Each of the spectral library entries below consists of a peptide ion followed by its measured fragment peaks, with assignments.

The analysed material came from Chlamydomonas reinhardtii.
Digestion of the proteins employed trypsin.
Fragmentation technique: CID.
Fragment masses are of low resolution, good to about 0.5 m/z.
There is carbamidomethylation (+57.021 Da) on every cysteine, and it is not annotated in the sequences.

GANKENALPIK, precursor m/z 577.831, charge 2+
355.10	22	?
356.16	9	?
357.31	34	y3
401.08	9	?
448.27	44	?
449.23	11	?
456.93	9	y8(2+)
470.35	11	y4
472.32	23	?
479.22	8	?
486.32	13	?
491.29	47	?
500.31	20	b5
513.88	21	?
514.97	11	?
526.57	9	?
528.76	20	?
530.18	16	?
533.42	8	?
541.40	11	y5
542.33	16	?
543.44	9	?
545.29	8	?
546.30	17	?
549.23	15	?
550.30	8	?
551.21	8	?
555.34	10	?
556.36	8	?
557.47	11	?
559.27	100	?
560.29	74	?
561.30	15	?
563.38	22	?
565.62	12	?
566.37	15	?
568.41	60	precursor-H2O(2+)
569.35	55	?
606.39	11	?
607.27	18	?
608.35	39	?
634.65	15	?
635.41	9	?
655.35	14	y6
657.98	24	?
662.35	15	?
666.64	9	?
676.62	8	?
678.37	11	?
680.89	13	?
681.49	13	?
724.51	9	?
749.34	10	?
781.32	11	b8-NH3
784.44	26	y7
785.36	11	y7 iso1
793.34	8	?
798.37	34	b8
799.42	16	b8 iso1
849.44	8	?
850.45	12	?
909.39	38	?
981.43	15	?
1008.54	10	b10
Estimated confidence: firm, 99%